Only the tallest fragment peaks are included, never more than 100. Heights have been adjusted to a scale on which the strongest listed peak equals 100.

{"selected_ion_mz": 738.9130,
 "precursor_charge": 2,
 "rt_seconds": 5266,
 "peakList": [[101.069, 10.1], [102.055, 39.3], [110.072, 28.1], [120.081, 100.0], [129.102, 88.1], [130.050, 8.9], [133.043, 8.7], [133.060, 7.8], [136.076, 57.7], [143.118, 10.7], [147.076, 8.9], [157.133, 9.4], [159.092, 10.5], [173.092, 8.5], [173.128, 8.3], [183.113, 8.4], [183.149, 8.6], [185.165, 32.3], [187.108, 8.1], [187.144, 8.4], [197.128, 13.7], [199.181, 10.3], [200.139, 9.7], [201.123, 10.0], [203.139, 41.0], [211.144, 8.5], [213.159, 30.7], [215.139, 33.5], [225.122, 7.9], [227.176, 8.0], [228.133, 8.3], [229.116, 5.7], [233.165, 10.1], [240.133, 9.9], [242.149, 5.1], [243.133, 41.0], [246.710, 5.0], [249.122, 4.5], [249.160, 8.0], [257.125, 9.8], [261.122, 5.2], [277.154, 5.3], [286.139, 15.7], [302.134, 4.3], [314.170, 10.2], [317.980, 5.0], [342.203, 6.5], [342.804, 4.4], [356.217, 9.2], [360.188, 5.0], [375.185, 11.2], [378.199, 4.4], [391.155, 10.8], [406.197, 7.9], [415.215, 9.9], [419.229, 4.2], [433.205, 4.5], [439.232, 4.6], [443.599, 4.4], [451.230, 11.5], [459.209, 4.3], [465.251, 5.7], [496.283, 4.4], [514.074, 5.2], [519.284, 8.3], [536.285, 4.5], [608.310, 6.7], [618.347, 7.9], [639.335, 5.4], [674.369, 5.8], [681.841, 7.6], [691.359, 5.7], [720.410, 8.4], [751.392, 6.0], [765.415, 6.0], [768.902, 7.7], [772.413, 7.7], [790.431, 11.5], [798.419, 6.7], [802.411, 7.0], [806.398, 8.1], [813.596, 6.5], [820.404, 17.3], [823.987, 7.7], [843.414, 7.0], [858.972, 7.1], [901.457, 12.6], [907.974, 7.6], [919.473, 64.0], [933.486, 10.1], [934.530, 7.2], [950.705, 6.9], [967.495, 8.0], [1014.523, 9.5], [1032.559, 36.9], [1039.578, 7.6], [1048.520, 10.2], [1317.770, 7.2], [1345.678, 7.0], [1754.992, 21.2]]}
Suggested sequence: VLEYLTAEILELA, 99%
Mods: none
Bonds covered: 7 of 12
Precursor neutral mass: 1475.811 Da
Residues the ladder does not order: V1-L2, Y4-L5, T6-A7, L10-E11, L12-A13
Fragment annotation: 919.473 = b8 | 136.076 = Imm-Y | 203.139 = y2 | 102.055 = Imm-E | 1032.559 = b9 | 185.165 = a2 | 213.159 = b2 | 901.457 = b8-H2O | 790.431 = b7 | 314.170 = y3-H2O | 415.215 = int. LTAE | 356.217 = int. EIL | 519.284 = int. LEYL | 406.197 = int. LEY | 618.347 = b5 | 772.413 = b7-H2O | 342.203 = b3 | 360.188 = int. YLT-H2O | 378.199 = int. YLT | 302.134 = int. TAE

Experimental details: Source species: Mus musculus. The sample: extract: 80% acetonitrile supernatant, HLB solid phase extraction, reduced and alkylated peptides. The experiment did not involve protease digestion of the sample. The peptides were measured on Q Exactive.